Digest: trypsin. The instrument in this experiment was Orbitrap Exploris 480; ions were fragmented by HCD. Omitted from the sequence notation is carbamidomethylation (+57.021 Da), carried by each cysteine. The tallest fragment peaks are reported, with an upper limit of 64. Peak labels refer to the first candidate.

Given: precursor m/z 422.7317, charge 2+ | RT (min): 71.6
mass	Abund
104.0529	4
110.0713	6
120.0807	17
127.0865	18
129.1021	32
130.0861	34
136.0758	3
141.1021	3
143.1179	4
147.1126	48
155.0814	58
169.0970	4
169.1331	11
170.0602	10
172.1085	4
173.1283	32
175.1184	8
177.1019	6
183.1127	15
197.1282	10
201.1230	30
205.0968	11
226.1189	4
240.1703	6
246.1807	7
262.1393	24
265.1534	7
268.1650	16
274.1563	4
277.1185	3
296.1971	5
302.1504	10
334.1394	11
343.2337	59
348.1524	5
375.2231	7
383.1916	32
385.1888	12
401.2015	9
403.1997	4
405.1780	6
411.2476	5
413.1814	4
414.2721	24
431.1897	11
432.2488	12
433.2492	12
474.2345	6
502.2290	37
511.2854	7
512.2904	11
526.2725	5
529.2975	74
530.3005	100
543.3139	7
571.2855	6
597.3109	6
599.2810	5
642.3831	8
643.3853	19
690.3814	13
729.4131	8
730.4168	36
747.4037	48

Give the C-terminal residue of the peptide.
Lysine (K).

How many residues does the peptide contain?
8 residues.

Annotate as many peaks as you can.
ion	m/z
y1	147.1126
y2	246.1807
y3	343.2337
y4	414.2721
y5	543.3139
y6	690.3814
y7	747.4037
b2	155.0814
b3	302.1504
b4	431.1897
b5	502.2290
b6	599.2810
y1-H2O	129.1021
y1-NH3	130.0861
b4-H2O	413.1814
a2	127.0865
a3	274.1563
a4	403.1997
a5	474.2345
a6	571.2855
internal APV	268.1650
internal GFE	334.1394
internal FEA	348.1524
internal GFEA	405.1780
immonium F	120.0807

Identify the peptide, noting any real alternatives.
PGFEAPVK
Probability correct: 99%
Lower-ranked matches: nothing close

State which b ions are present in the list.
b2, b3, b4, b5 and b6.

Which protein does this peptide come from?
Glutamine synthetase (glnA, Q1LLN5), residues 327 to 334.

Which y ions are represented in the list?
y1, y2, y3, y4, y5, y6 and y7.